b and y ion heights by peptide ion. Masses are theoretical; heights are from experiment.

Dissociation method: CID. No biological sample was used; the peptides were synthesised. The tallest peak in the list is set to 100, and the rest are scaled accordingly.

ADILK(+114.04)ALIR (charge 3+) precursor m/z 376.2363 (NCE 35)
(175.1190,5) y1+
(187.0713,10) b2+
(201.1472,7) y3++
(236.6657,7) y4++
(288.2030,100) y2+
(300.1554,28) b3+
(328.1923,45) b5++
(357.7347,97) y5++
(363.7109,21) b6++
(401.2871,51) y3+
(413.2395,40) b4+
(414.2767,51) y6++
(420.2529,54) b7++
(470.8188,63) y7++
(472.3242,68) y4+
(476.7949,2) b8++
(528.3322,8) y8++
(655.3774,6) b5+
(726.4145,14) b6+

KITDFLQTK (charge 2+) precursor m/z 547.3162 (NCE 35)
(242.1863,8) b2+
(248.1605,8) y2+
(343.2340,3) b3+
(359.7103,4) b6++
(376.2191,4) y3+
(458.2609,30) b4+
(474.2635,3) b8++
(483.2687,3) y8++
(489.3031,7) y4+
(605.3293,5) b5+
(636.3715,44) y5+
(718.4134,5) b6+
(751.3985,12) y6+
(846.4720,12) b7+
(852.4462,100) y7+
(947.5197,9) b8+
(965.5302,51) y8+

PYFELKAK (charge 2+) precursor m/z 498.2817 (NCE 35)
(147.1128,1) y1+
(218.1499,4) y2+
(261.1234,27) b2+
(346.2449,4) y3+
(368.2236,1) y6++
(408.1918,7) b3+
(425.2289,1) b7++
(449.7553,6) y7++
(459.3289,12) y4+
(537.2344,8) b4+
(588.3715,15) y5+
(650.3184,7) b5+
(735.4399,100) y6+
(778.4134,5) b6+
(849.4505,8) b7+
(898.5033,20) y7+

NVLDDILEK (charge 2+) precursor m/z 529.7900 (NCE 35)
(214.1186,19) b2+
(276.1554,1) y2+
(327.2027,7) b3+
(389.2395,1) y3+
(442.2296,1) b4+
(472.7686,2) y8++
(617.3505,2) y5+
(732.3774,16) y6+
(845.4615,100) y7+

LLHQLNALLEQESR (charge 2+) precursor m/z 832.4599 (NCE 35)
(262.1510,2) y2+
(364.2343,7) b3+
(391.1936,2) y3+
(492.2929,7) b4+
(519.2521,7) y4+
(605.3770,10) b5+
(648.2947,12) y5+
(701.8881,5) b12++
(719.4199,100) b6+
(761.3788,14) y6+
(775.9179,3) y13++
(790.4570,10) b7+
(874.4629,13) y7+
(903.5411,9) b8+
(945.5000,10) y8+
(1016.6251,10) b9+
(1059.5430,28) y9+
(1145.6677,6) b10+
(1172.6270,23) y10+
(1273.7263,2) b11+
(1300.6855,18) y11+
(1402.7689,3) b12+
(1437.7445,1) y12+

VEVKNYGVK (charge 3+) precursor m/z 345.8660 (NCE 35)
(147.1128,1) y1+
(228.6445,1) b4++
(229.1183,15) b2+
(303.2027,4) y3+
(328.1867,3) b3+
(354.7056,3) y6++
(395.7083,3) b7++
(404.2398,100) y7++
(466.2660,2) y4+
(468.7611,18) y8++
(580.3090,3) y5+

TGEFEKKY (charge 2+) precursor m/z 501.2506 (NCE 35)
(159.0764,28) b2+
(182.0812,57) y1+
(288.1190,42) b3+
(310.1761,47) y2+
(357.6947,5) y5++
(410.7136,92) b7++
(422.2160,42) y6++
(435.1874,20) b4+
(438.2711,97) y3+
(450.7267,100) y7++
(564.2300,55) b5+
(567.3137,28) y4+
(692.3250,21) b6+
(714.3821,99) y5+
(820.4199,80) b7+
(843.4247,20) y6+
(900.4462,7) y7+

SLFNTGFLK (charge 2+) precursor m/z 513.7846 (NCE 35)
(201.1234,26) b2+
(260.1969,3) y2+
(348.1918,7) b3+
(407.2653,2) y3+
(413.7265,23) y7++
(462.2347,3) b4+
(464.2867,5) y4+
(470.2686,2) y8++
(563.2824,2) b5+
(565.3344,6) y5+
(679.3774,19) y6+
(826.4457,100) y7+
(880.4564,3) b8+

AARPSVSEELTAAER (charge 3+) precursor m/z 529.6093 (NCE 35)
(175.1190,4) y1+
(274.1454,4) y5++
(299.1826,5) b3+
(304.1616,17) y2+
(330.6874,5) y6++
(335.1876,4) b7++
(375.1987,57) y3+
(395.2087,2) y7++
(396.2354,1) b4+
(399.7089,11) b8++
(446.2358,59) y4+
(459.7300,2) y8++
(464.2302,51) b9++
(483.2674,3) b5+
(503.2460,5) y9++
(520.7722,100) b10++
(547.2834,85) y5+
(552.7802,2) y10++
(571.2960,92) b11++
(582.3358,12) b6+
(606.8146,46) b12++
(642.3331,45) b13++
(644.8226,2) y12++
(660.3675,16) y6+
(669.3679,8) b7+
(706.8544,13) b14++
(789.4101,5) y7+
(798.4105,10) b8+
(927.4531,15) b9+
(1040.5371,3) b10+

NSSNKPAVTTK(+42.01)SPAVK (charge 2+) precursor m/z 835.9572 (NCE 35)
(289.1143,1) b3+
(403.1572,3) b4+
(414.2711,7) y4+
(501.3031,9) y5+
(531.2521,5) b5+
(628.3049,2) b6+
(629.3253,1) b12++
(634.8823,5) y12++
(671.4086,4) y6+
(677.8517,2) b13++
(691.9037,3) y13++
(699.3420,4) b7+
(713.3702,2) b14++
(735.4197,9) y14++
(762.9045,3) b15++
(772.4564,14) y7+
(778.9358,4) y15++
(798.4105,10) b8+
(873.5040,20) y8+
(899.4581,3) b9+
(972.5724,5) y9+
(1000.5058,1) b10+
(1043.6095,4) y10+
(1140.6624,100) y11+
(1170.6113,4) b11+
(1257.6433,6) b12+
(1268.7573,4) y12+
(1382.8002,1) y13+
(1425.7333,1) b14+
(1524.8016,3) b15+

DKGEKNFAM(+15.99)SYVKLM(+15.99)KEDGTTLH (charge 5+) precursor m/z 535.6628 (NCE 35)
(156.0768,10) y1+
(215.6003,5) b4++
(244.1292,10) b2+
(269.1608,10) y2+
(370.2085,20) y3+
(387.5254,20) y10+++
(410.2034,5) b7++
(429.8607,10) b11+++
(430.1932,30) b4+
(445.7220,10) b8++
(450.7247,5) y8++
(462.8835,15) b12+++
(463.2465,10) y12+++
(471.2562,15) y4+
(505.5818,25) b13+++
(517.6010,35) y13+++
(543.2765,10) b14+++
(546.6116,30) y14+++
(558.2882,45) b5+
(562.7557,25) b10++
(580.7844,30) y10++
(595.6234,100) y15+++
(634.9866,30) b16+++
(643.3046,65) y6+
(644.2874,45) b11++
(668.3253,70) y17+++
(672.3311,25) b6+
(678.0008,10) b17+++
(693.8215,25) b12++
(694.3661,25) y12++
(706.3396,40) y18+++
(716.3431,10) b18+++
(735.3503,5) b19+++
(749.0379,10) y19+++
(757.8690,5) b13++
(772.3472,10) y7+
(775.8978,20) y13++
(792.0521,5) y20+++
(802.7154,15) b21+++
(811.0593,10) y21+++
(819.3995,35) b7+
(892.9315,10) y15++

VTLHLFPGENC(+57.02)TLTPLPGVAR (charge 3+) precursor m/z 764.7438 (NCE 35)
(246.1561,1) y2+
(355.2214,5) y7++
(402.2459,1) y4+
(405.7452,6) y8++
(499.2987,20) y5+
(554.7929,1) b10++
(564.3504,3) b5+
(592.8264,1) y11++
(612.3828,4) y6+
(634.8082,7) b11++
(649.8479,3) y12++
(685.3321,13) b12++
(709.4355,92) y7+
(711.4188,19) b6+
(741.8741,54) b13++
(742.8799,7) y14++
(791.4063,21) y15++
(792.3979,100) b14++
(808.4716,1) b7+
(810.4832,42) y8+
(840.9243,2) b15++
(864.9406,2) y16++
(865.4930,3) b8+
(897.4664,23) b16++
(923.5673,12) y9+
(945.9927,2) b17++
(990.0120,1) y18++
(994.5356,4) b9+
(1024.6150,16) y10+
(1046.5541,4) y19++
(1059.5563,4) b20++
(1108.5786,2) b10+
(1268.6093,2) b11+
(1369.6569,2) b12+
(1482.7410,2) b13+
(1583.7887,3) b14+

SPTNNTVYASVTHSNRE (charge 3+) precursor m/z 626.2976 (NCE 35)
(185.0921,3) b2+
(286.1397,2) b3+
(304.1616,3) y2+
(321.6513,6) y5++
(372.1752,10) y6++
(400.1827,4) b4+
(418.2045,5) y3+
(421.7094,4) y7++
(465.2254,10) y8++
(500.7440,12) y9++
(505.2365,22) y4+
(514.2256,7) b5+
(582.2756,59) y10++
(631.8098,14) y11++
(642.2954,25) y5+
(682.3337,29) y12++
(686.8282,4) b13++
(714.3417,5) b7+
(730.3442,14) b14++
(739.3552,54) y13++
(743.3431,29) y6+
(787.3657,12) b15++
(796.3766,69) y14++
(842.4115,8) y7+
(846.9005,100) y15++
(865.4163,20) b16++
(877.4050,5) b8+
(895.4268,3) y16++
(929.4435,7) y8+
(948.4421,1) b9+
(1000.4807,7) y9+
(1035.4741,1) b10+
(1163.5439,6) y10+

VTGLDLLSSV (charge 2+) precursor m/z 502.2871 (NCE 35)
(201.1234,3) b2+
(205.1183,12) y2+
(258.1448,2) b3+
(292.1503,43) y3+
(371.2289,9) b4+
(405.2344,53) y4+
(486.2558,17) b5+
(518.3184,13) y5+
(599.3399,73) b6+
(633.3454,13) y6+
(712.4240,100) b7+
(799.4560,19) b8+
(803.4509,3) y8+
(886.4880,13) b9+